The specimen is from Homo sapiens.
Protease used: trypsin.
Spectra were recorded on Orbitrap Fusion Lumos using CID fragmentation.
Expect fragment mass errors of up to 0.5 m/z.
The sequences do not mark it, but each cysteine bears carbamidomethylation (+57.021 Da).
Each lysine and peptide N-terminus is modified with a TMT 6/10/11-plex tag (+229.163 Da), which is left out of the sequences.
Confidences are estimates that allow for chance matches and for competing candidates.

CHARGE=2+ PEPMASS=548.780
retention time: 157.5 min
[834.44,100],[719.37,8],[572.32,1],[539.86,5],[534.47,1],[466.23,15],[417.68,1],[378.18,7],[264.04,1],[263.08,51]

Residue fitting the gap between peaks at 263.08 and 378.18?
They sit 115.10 apart, and that matches aspartate (D) (residue mass 115.03).

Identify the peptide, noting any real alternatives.
1. VDQFDPF	confident, 98%

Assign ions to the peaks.
263.08 → y_2
378.18 → y_3
539.86 → precursor-H2O^2+
572.32 → b_3
719.37 → b_4
834.44 → b_5

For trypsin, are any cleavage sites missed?
No missed sites.